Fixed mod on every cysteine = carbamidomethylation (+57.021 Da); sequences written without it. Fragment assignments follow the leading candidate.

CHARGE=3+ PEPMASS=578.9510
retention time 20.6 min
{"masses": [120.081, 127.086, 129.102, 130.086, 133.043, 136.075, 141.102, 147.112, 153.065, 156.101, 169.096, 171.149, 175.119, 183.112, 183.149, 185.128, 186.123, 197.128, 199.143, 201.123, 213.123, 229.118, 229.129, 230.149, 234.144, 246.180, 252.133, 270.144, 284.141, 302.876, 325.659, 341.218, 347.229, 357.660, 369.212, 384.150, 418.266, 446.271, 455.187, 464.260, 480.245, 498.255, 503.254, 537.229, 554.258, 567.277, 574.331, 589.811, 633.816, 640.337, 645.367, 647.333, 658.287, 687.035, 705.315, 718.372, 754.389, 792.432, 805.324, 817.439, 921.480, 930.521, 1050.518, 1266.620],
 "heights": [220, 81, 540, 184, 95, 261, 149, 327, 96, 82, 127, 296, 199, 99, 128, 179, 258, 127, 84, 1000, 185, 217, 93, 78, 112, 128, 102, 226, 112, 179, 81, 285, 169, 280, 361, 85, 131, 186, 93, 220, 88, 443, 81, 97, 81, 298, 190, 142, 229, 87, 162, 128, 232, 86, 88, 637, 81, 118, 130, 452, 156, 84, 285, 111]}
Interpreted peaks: 147.112 (y1) | 246.180 (y2) | 347.229 (y3) | 418.266 (y4) | 647.333 (y6) | 718.372 (y7) | 817.439 (y8) | 930.521 (y9) | 213.123 (b2) | 270.144 (b3) | 369.212 (b4) | 498.255 (b5) | 658.287 (b6) | 805.324 (b7) | 129.102 (y1-H2O) | 130.086 (y1-NH3) | 201.123 (y4-NH3++) | 252.133 (b3-H2O) | 480.245 (b5-H2O) | 185.128 (a2) | 341.218 (a4) | 229.118 (internal-VE) | 133.043 (Imm-C(cam))
ID: [Delta:H(2)C(2)]-VSGVECM[Oxidation]IVANDATVK
Confidence: 90%
Calculated mass: 1733.8328 Da; Precursor error: -0.9 ppm; Intensity explained: 51%; Bonds covered: 13 of 15; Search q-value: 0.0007

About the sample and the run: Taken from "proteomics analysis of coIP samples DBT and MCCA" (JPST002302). Species sampled: Mus musculus. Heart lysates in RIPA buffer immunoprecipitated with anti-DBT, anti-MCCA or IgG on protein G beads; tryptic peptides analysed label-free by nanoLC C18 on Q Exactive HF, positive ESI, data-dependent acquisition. Proteins were proteolysed with trypsin. Fragmentation mode: HCD.